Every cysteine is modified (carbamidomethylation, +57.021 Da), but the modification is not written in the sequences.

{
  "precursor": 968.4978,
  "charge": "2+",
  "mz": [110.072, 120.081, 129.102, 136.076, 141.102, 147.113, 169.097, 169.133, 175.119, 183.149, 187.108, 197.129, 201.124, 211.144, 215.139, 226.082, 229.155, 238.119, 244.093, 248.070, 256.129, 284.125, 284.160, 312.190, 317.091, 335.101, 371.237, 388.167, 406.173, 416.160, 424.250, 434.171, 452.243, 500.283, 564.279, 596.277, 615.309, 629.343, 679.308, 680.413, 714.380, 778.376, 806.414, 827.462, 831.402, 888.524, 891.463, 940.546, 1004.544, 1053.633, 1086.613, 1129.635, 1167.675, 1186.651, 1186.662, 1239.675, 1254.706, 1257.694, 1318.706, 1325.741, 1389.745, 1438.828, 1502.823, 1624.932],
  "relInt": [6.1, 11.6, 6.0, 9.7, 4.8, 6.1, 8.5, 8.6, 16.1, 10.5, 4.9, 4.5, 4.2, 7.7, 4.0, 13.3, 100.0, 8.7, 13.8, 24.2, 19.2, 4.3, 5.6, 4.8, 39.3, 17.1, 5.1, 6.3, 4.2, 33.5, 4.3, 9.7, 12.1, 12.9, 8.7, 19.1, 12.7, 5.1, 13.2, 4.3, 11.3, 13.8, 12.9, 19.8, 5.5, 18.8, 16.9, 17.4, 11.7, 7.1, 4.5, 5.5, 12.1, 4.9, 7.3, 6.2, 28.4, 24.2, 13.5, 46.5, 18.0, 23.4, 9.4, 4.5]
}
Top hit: SCSVIASNLLLVDEIM[Oxidation]R (prob. 0.99)
Modified residues: oxidation on M16 | Molecular formula: C81H142N22O28S2 | Calculated mass: 1934.9805 Da | Mass error: +0.3 ppm | Intensity explained: 56% | Bond coverage: 11 of 16 | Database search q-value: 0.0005 | Precursor neutral mass: 1934.981 Da | Cleavage: one end was not made by the enzyme | Residues whose order the peaks leave open: S1-C2, S7-L9, E14-M16
Annotation: 175.12 y1; 248.07 b2; 317.09 b3-H2O; 335.10 b3; 371.24 y3-CH4SO; 406.17 a4; 416.16 b4-H2O; 434.17 b4; 500.28 y4-CH4SO; 564.28 y4; 615.31 y5-CH4SO; 679.31 y5; 714.38 y6-CH4SO; 778.38 y6; 827.46 y7-CH4SO; 891.46 y7; 940.55 y8-CH4SO; 1004.54 y8; 1053.63 y9-CH4SO; 1167.68 y10-CH4SO; 1239.68 b12-H2O; 1254.71 y11-CH4SO; 1257.69 b12; 1318.71 y11; 1325.74 y12-CH4SO; 1389.75 y12; 1438.83 y13-CH4SO; 1502.82 y13; 1624.93 y15-CH4SO

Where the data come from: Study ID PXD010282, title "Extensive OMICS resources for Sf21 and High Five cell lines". The study's record names Spodoptera frugiperda and Trichoplusia ni. Sample conditions: strain: Sf21; material: cells; extract: tryptic peptides, high pH reversed-phase prefractionated; method: MaxQuant Andromeda peak list, HCD FTMS. Enzyme: trypsin. Peaks come from MaxQuant's processed lists, in which most multiply charged fragments are given as 1+.